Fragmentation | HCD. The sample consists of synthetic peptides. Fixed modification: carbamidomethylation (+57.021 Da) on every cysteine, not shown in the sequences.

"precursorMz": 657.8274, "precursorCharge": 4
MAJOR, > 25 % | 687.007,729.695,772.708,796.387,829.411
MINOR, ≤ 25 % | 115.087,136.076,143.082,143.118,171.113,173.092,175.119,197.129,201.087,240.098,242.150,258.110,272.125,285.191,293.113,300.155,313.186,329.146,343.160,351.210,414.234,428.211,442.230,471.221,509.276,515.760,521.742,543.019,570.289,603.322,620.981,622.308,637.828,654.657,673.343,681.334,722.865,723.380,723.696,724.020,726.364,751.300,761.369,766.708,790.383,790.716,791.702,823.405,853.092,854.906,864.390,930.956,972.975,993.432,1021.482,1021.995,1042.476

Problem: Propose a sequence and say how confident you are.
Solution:
1) AAVAEQPPRPCPVGRPPGASPSCGGR 0.99

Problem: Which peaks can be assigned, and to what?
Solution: 796.387 -> y23+++ | 687.007 -> y20+++ | 772.708 -> y22+++ | 729.695 -> y21+++ | 829.411 -> y24+++ | 242.150 -> b3 | 143.082 -> b2 | 115.087 -> a2 | 197.129 -> internal PV | 171.113 -> internal AV | 654.657 -> y19+++ | 1042.476 -> y11 | 143.118 -> internal AV-CO | 854.906 -> y17++ | 521.742 -> y11++ | 313.186 -> b4 | 853.092 -> y25+++ | 726.364 -> y15++ | 201.087 -> internal AE | 329.146 -> internal AEQ | 509.276 -> b10++ | 300.155 -> internal VAE | 258.110 -> internal EQ | 622.308 -> y18+++ | 240.098 -> internal EQ-H2O | 570.289 -> b6 | 442.230 -> b5 | 343.160 -> internal ASPS | 175.119 -> y1 | 285.191 -> a4 | 428.211 -> internal VAEQ | 272.125 -> internal SPS | 414.234 -> a5 | 173.092 -> internal AE-CO | 972.975 -> y19-NH3++